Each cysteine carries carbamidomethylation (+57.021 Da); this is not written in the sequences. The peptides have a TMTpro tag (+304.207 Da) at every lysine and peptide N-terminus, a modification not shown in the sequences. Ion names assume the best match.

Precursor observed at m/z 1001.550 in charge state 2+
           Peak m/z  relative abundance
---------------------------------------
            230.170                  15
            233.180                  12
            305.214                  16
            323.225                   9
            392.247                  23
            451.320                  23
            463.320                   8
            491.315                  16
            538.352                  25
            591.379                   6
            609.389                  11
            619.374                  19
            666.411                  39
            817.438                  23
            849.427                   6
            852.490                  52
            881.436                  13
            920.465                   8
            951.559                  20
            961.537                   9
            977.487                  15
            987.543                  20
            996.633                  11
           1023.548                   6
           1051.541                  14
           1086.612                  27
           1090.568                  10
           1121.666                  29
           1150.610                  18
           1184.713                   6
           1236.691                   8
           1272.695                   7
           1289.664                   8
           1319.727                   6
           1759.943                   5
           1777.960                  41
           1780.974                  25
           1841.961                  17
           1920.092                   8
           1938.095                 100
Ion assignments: [(451.320, "y1 +K"), (538.352, "y2 +S"), (609.389, "y3 +A"), (666.411, "y4 +G"), (852.490, "y5 +W"), (951.559, "y6 +V"), (1121.666, "y8 +GL"), (1236.691, "y9 +D"), (392.247, "b1 +S"), (491.315, "b2 +V"), (619.374, "b3 +Q"), (881.436, "b5 +M[Oxidation]D"), (1051.541, "b7 +GL"), (1150.610, "b8 +V"), (1319.727, "y10-CH4SO"), (817.438, "b5-CH4SO"), (987.543, "b7-CH4SO"), (1086.612, "b8-CH4SO"), (1272.695, "b9-CH4SO"), (463.320, "a2"), (591.379, "a3"), (1023.548, "a7"), (305.214, "whole tag")]
Best hit: SVQM[Oxidation]DGLVWGASK
Probability: 99%
Mods: oxidation on M4
Formula: C76[13C]14H146N18[15N]4O26S
Theoretical neutral mass: 2001.0850 Da
Intensity explained: 58%
Cleavages seen: 11 of 12
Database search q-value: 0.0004
Organism: Python bivittatus
Neutral mass: 2001.085 Da
Stretches of unproven order: G6-L7

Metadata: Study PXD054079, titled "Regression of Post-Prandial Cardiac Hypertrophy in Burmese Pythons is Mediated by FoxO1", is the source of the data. Origin (species): Python bivittatus. The sample: material: heart ventricle tissue; mixed: pooled feeding timepoints (TMT multiplex). The peptides result from digestion with trypsin. The peptides were measured on Q Exactive HF-X. The software merged each recognised isotope cluster into one peak at charge 1.